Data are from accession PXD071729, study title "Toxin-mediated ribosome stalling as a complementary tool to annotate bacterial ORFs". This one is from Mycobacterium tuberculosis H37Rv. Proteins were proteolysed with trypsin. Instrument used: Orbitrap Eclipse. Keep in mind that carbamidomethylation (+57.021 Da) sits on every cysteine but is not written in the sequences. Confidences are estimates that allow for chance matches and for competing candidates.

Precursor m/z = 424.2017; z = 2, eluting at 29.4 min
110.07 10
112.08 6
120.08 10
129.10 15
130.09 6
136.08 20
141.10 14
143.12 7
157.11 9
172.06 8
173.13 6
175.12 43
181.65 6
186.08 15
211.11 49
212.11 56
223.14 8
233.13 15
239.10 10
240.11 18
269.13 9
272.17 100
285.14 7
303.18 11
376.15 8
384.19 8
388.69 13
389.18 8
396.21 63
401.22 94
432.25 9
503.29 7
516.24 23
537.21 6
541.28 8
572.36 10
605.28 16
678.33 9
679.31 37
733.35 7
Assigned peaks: 175.12 (y1) | 401.22 (y3) | 516.24 (y4) | 679.31 (y5) | 388.69 (y6++) | 157.11 (y1-H2O) | 384.19 (y3-NH3) | 141.10 (a2) | 376.15 (int(PYD)) | 136.08 (immonium Y)
Shortlist:
* APYDPER (firm, 99%)
Formula: C37H54N10O13
Calculated monoisotopic mass: 846.3872 Da
Mass error: +2.0 ppm
Share of listed intensity explained: 34%
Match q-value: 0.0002
From protein: Probable 1,4-alpha-glucan branching enzyme Rv3031 (Rv3031, P9WQ27)
Protein positions: 300-306
Species: Mycobacterium tuberculosis
Residues whose order the peaks leave open: P5-E6